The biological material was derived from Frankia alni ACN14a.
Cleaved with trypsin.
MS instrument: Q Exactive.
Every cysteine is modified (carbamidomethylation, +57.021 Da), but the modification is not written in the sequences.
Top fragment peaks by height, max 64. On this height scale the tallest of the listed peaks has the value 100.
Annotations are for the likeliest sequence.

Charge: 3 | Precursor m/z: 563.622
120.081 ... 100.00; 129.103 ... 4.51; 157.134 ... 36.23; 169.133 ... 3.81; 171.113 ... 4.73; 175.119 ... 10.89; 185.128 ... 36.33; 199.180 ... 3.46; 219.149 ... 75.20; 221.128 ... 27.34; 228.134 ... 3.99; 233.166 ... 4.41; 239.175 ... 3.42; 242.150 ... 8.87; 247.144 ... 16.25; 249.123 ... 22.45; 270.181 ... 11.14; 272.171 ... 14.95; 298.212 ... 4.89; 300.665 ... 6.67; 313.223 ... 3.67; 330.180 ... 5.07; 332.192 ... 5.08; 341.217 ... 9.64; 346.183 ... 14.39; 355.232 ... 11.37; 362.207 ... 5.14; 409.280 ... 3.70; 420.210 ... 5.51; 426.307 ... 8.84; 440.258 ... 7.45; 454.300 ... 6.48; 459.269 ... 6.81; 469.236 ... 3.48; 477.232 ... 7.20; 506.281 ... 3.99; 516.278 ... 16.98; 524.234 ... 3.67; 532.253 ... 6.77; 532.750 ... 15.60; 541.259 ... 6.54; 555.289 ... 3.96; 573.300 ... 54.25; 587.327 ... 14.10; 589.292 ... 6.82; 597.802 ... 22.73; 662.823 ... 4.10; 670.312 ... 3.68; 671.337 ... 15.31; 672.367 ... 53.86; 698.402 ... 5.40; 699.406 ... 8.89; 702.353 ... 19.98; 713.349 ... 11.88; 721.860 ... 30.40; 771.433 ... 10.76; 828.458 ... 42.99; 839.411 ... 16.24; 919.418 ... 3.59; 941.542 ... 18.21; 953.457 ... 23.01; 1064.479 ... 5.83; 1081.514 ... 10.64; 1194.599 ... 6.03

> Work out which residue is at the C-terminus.
Residue: arginine (R).

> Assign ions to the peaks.
- y1+, 175.119
- y3+, 346.183
- y4+, 459.269
- y5+, 587.327
- y6+, 702.353
- y7+, 839.411
- y7++, 420.210
- y8+, 953.457
- y8++, 477.232
- y9+, 1081.514
- y9++, 541.259
- y10+, 1194.599
- y10++, 597.802
- y11++, 671.337
- y12++, 721.860
- b2+, 247.144
- y9-NH3+, 1064.479
- y9-H2O++, 532.253
- y9-NH3++, 532.750
- y10-NH3++, 589.292
- y11-NH3++, 662.823
- y12-NH3++, 713.349
- b3-H2O+, 330.180
- a2+, 219.149
- internal IG, 171.113
- internal TF-CO, 221.128
- internal LQ, 242.150
- internal TF, 249.123
- internal TFL, 362.207
- imm(F), 120.081

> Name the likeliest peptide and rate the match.
FVTFLQNHDQIGNR
How sure: secure, 99%

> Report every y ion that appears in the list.
y1, y3, y4, y5, y6, y7, y8, y9, y10, y11 and y12.

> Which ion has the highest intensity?
m/z 120.081 is imm(F): the immonium ion of phenylalanine.

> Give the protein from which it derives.
Malto-oligosyltrehalose trehalohydrolase (treZ, Q0RNX1), residues 374 to 387.